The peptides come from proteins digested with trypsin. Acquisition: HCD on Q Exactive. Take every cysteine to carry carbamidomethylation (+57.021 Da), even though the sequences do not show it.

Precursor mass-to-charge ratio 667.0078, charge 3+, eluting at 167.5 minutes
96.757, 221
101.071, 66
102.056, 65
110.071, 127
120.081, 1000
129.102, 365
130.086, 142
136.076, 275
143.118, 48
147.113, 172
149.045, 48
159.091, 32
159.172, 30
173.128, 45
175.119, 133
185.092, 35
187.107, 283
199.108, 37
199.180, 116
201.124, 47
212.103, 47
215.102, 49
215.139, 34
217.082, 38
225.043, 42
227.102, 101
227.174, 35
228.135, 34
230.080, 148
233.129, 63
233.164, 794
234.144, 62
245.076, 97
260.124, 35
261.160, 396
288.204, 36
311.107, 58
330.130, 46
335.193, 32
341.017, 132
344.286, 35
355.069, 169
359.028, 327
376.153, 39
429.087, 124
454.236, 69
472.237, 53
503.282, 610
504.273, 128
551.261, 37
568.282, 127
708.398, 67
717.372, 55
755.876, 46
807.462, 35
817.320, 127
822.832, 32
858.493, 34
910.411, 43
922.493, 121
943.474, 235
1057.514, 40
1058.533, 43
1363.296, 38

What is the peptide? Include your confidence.
FLLDPNNKNPEVDPATSK
P(correct): 99%

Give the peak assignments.
mz,ion
120.081,Imm-F
233.164,a2
503.282,y5
261.160,b2
129.102,y1-H2O
187.107,int. VD-CO
943.474,y9
147.113,y1
130.086,y1-NH3
568.282,int. PNNKN
199.180,int. LL-CO
227.102,int. PE
102.056,Imm-E
234.144,y2
717.372,y7
472.237,y9²⁺
215.102,int. VD
212.103,int. PN
755.876,y14²⁺
1057.514,y10
199.108,int. PE-CO
260.124,int. ATS
227.174,int. LL
335.193,y3

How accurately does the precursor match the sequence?
Error -2.1 ppm vs. calculated m/z 667.0092.